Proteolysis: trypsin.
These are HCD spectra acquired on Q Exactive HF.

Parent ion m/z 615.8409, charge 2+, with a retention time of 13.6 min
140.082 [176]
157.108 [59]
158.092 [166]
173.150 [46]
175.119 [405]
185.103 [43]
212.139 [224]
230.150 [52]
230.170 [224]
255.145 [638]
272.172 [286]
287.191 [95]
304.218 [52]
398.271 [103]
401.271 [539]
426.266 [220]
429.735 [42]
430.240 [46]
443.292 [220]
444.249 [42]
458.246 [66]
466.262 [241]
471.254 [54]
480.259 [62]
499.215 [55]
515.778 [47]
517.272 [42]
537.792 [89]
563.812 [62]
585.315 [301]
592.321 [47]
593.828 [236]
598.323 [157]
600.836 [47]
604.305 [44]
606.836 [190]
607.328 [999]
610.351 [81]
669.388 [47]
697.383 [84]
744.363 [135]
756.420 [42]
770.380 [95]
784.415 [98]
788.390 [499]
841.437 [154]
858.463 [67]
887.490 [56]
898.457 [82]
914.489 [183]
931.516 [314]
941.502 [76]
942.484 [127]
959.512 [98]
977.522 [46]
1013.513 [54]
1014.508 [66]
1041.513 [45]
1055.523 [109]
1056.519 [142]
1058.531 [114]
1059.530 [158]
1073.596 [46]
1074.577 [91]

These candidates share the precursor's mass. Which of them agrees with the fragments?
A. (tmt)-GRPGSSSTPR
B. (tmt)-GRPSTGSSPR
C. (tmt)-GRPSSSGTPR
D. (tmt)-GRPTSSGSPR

C

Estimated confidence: 0.99
Identified fragments: 175.119 -> y1, 272.172 -> y2, 430.240 -> y4, 517.272 -> y5, 604.305 -> y6, 788.390 -> y8, 287.191 -> b1, 443.292 -> b2, 858.463 -> b7, 429.735 -> b7^2, 959.512 -> b8, 480.259 -> b8^2, 157.108 -> y1-18, 158.092 -> y1-17, 255.145 -> y2-17, 770.380 -> y8-18, 426.266 -> b2-17, 610.351 -> b4-17, 697.383 -> b5-17, 784.415 -> b6-17, 841.437 -> b7-17, 941.502 -> b8-18, 942.484 -> b8-17, 471.254 -> b8-18^2, 931.516 -> a8, 606.836 -> p-18^2, 607.328 -> p-17^2, 230.170 -> intact tag